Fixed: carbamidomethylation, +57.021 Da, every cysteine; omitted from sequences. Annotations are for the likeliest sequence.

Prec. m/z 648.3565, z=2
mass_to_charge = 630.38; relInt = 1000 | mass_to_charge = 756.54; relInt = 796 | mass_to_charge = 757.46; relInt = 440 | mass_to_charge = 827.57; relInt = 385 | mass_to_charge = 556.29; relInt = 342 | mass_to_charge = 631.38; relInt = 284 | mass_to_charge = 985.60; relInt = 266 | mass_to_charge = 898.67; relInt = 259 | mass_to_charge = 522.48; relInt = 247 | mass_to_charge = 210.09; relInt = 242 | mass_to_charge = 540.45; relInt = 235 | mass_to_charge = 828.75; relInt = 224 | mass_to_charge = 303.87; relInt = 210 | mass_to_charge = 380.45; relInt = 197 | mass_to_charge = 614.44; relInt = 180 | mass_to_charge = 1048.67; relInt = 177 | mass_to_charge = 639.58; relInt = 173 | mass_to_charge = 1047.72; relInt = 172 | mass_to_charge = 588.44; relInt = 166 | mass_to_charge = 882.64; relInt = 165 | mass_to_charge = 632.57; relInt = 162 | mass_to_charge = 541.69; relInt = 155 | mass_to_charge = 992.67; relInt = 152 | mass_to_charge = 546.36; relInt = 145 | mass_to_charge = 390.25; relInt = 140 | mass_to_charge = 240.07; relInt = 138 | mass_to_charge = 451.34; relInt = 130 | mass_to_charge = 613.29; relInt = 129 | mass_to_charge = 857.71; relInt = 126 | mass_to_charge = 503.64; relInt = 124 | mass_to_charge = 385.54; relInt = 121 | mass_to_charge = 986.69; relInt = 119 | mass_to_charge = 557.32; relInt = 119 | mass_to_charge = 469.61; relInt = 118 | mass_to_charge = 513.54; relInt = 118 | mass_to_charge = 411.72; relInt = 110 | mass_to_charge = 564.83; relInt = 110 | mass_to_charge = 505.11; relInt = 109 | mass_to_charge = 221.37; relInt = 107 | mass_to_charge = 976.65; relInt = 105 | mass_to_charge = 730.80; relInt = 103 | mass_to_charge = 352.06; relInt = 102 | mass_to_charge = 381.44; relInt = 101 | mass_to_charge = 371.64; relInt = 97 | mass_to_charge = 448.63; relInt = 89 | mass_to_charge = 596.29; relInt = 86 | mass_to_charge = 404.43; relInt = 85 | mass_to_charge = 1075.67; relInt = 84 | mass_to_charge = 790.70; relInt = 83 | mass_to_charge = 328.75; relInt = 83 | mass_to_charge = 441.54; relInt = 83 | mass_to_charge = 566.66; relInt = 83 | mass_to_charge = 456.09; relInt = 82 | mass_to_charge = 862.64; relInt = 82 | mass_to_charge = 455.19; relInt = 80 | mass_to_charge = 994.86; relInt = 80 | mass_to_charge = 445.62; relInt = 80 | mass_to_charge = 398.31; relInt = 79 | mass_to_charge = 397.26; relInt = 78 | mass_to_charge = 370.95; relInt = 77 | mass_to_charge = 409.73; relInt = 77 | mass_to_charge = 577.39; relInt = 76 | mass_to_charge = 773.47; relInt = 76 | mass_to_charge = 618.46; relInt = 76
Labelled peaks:
588.44,y6
756.54,y8 +PA
827.57,y9 +A
898.67,y10 +A
985.60,y11 +S
398.31,b5
540.45,b7 +AA
451.34,b6-H2O
639.58,p-H2O++
757.46,y8 isotope
828.75,y9 isotope
986.69,y11 isotope
Suggested sequence: PAAASAAPAGLTAAR
Estimated confidence: highly likely
Close rivals: none
Monoisotopic mass: 1294.6993 Da
Bond coverage: 5 of 14
From protein: NlpC/P60 domain-containing protein (SLIV_14975, A0ABM5R148)
Residues: 43-57
Observed mass: 1294.698 Da
Cleavage: one end was not made by the enzyme
Stretches of unproven order: P1-A4, P8-A9, G10-R15

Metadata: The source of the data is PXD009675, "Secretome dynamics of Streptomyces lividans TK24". The sample originates from Streptomyces lividans TK24. The study follows how the secreted proteome of Streptomyces lividans TK24 changes with growth medium and growth phase. Cultures were grown in minimal medium, minimal medium with casamino acids, nutrient broth or phage medium. Culture supernatants were sampled in mid-log, late-log and stationary phase, with biological replicates. The sample: strain: TK24; material: culture supernatant (secretome); medium: minimal medium; time: late-log exponential phase; method: in-solution digestion. The peptides result from digestion with trypsin. Fragmentation method: CID. The fragment scans are low resolution (about ±0.5 m/z).